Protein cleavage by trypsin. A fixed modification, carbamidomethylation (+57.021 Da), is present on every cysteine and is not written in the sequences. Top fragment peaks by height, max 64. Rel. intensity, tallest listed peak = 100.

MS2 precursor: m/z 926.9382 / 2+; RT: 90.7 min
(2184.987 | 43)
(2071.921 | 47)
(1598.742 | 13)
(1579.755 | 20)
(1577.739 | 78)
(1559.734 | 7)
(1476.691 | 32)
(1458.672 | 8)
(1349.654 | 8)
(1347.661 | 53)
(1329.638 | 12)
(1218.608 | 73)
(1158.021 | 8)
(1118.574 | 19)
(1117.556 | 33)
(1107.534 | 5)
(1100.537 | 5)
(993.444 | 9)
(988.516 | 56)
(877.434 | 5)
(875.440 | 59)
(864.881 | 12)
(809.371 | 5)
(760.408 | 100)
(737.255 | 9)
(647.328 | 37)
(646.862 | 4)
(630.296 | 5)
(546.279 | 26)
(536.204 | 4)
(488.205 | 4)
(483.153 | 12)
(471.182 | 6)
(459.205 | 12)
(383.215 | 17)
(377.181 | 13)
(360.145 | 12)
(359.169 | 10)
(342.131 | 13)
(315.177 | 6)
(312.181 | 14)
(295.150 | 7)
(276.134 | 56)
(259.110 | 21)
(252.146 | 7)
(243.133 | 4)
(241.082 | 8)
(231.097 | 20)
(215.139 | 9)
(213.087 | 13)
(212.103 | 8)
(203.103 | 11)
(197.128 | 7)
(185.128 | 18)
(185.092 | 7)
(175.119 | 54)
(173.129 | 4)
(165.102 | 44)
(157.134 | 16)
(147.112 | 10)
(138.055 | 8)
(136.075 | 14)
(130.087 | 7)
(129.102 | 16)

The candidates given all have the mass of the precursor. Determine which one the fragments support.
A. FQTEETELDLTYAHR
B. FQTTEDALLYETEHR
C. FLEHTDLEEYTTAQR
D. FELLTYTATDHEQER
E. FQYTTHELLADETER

A (FQTEETELDLTYAHR).

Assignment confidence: 99%
Matched peaks: 136.075 [imm Y]; 175.119 [y1]; 197.128 [int(LT-H2O)]; 203.103 [int(TE-CO)]; 213.087 [int(TE-H2O)]; 215.139 [int(LT)]; 231.097 [int(TE)]; 243.133 [int(EL)]; 259.110 [b2-NH3]; 276.134 [b2]; 295.150 [y2-NH3]; 312.181 [y2]; 359.169 [b3-H2O]; 377.181 [b3]; 383.215 [y3]; 459.205 [int(TELD)]; 488.205 [b4-H2O]; 546.279 [y4]; 630.296 [y5-NH3]; 647.328 [y5]; 760.408 [y6]; 875.440 [y7]; 988.516 [y8]; 1100.537 [y9-NH3]; 1117.556 [y9]; 1218.608 [y10]; 1329.638 [y11-H2O]; 1347.661 [y11]; 1458.672 [y12-H2O]; 1476.691 [y12]; 1559.734 [y13-H2O]; 1577.739 [y13]